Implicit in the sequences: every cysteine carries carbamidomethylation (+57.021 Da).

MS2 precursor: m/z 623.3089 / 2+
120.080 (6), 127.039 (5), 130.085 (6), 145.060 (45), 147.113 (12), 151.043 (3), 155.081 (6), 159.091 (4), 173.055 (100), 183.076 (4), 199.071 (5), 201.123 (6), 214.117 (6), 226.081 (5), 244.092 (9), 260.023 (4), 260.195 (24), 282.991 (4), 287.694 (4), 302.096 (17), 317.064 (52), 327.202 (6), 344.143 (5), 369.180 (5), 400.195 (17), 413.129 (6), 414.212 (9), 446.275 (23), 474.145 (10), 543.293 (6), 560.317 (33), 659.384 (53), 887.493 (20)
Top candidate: [+43.0058]-EADDIVNWLK
Assignment confidence: 90%
Molecular formula: C55H84N14O19 | Monoisotopic mass: 1244.6037 Da | Matched intensity: 79% | Backbone bonds with an ion: 9 of 9 | Taxon: Homo sapiens | Observed mass: 1244.603 Da | Residues whose order the peaks leave open: none
Identified fragments: 130.085 -> y1-NH3, 145.060 -> a1, 147.113 -> y1, 159.091 -> imm. W, 173.055 -> b1, 214.117 -> internal-VN, 226.081 -> b2-H2O, 244.092 -> b2, 260.195 -> y2, 302.096 -> internal-ADD, 327.202 -> internal-IVN, 344.143 -> internal-DDI, 400.195 -> internal-VNW, 414.212 -> internal-NWL, 446.275 -> y3, 474.145 -> b4, 543.293 -> y4-NH3, 560.317 -> y4, 659.384 -> y5, 887.493 -> y7

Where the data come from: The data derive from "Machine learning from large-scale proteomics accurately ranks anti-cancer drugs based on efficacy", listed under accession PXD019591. The sample originates from Homo sapiens. Digestion: trypsin. Measurements were performed with Q Exactive Plus as the instrument.